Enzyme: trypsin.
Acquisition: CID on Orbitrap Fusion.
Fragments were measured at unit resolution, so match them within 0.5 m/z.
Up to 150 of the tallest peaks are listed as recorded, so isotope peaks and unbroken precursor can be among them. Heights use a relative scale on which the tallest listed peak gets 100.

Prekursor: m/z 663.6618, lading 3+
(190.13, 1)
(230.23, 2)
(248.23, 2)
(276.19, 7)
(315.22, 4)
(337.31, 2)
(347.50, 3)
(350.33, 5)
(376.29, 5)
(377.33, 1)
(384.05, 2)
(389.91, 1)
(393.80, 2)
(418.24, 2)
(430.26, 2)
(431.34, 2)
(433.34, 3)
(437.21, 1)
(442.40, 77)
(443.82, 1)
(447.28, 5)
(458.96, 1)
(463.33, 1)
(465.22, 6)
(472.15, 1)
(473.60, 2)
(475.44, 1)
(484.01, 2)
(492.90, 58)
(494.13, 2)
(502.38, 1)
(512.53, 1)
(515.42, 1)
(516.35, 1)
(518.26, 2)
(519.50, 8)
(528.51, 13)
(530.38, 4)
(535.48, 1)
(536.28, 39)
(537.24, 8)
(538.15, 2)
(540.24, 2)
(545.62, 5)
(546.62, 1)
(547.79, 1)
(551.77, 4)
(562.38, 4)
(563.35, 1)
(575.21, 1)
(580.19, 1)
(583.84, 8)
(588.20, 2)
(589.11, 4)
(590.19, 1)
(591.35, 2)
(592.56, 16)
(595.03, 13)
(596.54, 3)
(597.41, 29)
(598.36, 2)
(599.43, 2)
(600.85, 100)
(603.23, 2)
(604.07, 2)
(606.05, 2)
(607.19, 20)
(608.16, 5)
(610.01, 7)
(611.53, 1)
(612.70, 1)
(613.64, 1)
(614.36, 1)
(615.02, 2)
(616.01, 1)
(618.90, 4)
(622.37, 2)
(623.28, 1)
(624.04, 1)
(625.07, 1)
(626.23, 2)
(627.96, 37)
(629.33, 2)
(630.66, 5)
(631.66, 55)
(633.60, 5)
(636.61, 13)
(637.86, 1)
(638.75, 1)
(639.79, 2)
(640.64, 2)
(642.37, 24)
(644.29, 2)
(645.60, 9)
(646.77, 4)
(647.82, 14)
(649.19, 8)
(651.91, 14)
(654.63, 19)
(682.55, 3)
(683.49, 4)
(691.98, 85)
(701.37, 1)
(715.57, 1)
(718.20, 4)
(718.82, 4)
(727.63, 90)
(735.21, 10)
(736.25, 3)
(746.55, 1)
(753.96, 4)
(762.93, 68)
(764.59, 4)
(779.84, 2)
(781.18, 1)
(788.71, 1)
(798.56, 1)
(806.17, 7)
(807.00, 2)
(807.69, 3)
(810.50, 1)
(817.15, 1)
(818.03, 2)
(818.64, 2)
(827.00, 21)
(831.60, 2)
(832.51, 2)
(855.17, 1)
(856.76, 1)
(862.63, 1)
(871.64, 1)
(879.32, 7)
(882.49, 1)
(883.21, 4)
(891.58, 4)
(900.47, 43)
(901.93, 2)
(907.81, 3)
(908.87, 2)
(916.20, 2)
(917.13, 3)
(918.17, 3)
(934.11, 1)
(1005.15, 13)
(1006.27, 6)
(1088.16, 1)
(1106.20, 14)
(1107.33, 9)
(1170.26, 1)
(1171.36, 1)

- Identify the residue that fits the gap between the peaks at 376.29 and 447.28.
  It works out to 70.99, which fits alanine (A) (residue mass 71.04).

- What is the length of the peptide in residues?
  Residues: 17.

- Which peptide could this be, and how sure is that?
  * (+42.01)-M(+15.99)FQAAGAAQATPSHDAK(+229.16) (confidence 0.99)

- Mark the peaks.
  376.29: y1 | 377.33: y1 isotope | 442.40: y6++ or y11+++ | 447.28: y2 | 465.22: b3 | 492.90: y7++ | 528.51: y8++ | 536.28: b4 | 537.24: b4 isotope | 562.38: y3 | 563.35: y3 isotope | 589.11: b5-H2O | 590.19: b5-H2O isotope | 592.56: y9++ | 600.85: y16+++ | 607.19: b5 | 608.16: b5 isotope | 627.96: y10++ | 636.61: b13-H2O++ | 645.60: b13++ | 654.63: y11-H2O++ or y11-NH3++ | 691.98: y12++ | 727.63: y13++ | 735.21: b7 | 736.25: b7 isotope | 762.93: y14++ | 806.17: b8 | 807.00: b8 isotope | 827.00: y15++ | 900.47: y16++ | 1005.15: b10 | 1006.27: b10 isotope | 1106.20: b11 | 1107.33: b11 isotope

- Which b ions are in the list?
  b3, b4, b5, b7, b8, b10, b11 and b13.